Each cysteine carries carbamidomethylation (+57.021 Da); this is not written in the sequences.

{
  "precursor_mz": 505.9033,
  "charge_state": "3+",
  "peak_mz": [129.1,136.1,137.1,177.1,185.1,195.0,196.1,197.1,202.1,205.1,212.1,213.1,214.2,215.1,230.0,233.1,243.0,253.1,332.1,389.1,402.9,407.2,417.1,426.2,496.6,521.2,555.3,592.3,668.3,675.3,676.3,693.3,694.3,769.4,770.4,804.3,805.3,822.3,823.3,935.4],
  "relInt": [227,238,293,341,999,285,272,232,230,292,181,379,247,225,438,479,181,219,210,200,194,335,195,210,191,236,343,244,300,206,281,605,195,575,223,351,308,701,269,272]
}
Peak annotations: 407.2: y3, 521.2: y4, 592.3: y5, 693.3: y6, 822.3: y7, 935.4: y8, 230.0: b2, 555.3: b10^2, 137.1: y1-H2O, 253.1: y2-NH3, 389.1: y3-H2O, 675.3: y6-H2O, 212.1: b2-H2O, 417.1: b4-NH3, 202.1: a2, 676.3: b6-H2O or y6-NH3
Putative peptide: DNFGFIETANHDK(+8.01)
Reliability: 99%
Could also be: none in contention
Mods: a heavy SILAC label on K13 | Elemental formula: C60[13C]6H94N16[15N]2O23 | Monoisotopic mass: 1514.6881 Da | Mass error: -0.0 ppm | Backbone bonds with an ion: 7 of 12 | Protein's organism: Homo sapiens | Precursor neutral mass: 1514.688 Da

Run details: The material is from Homo sapiens. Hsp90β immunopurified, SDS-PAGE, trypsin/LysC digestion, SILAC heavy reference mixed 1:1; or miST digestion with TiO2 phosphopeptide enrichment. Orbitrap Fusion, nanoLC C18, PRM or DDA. Tandem mass spectra were obtained on Orbitrap Fusion. Fragment tolerance: 0.5 m/z.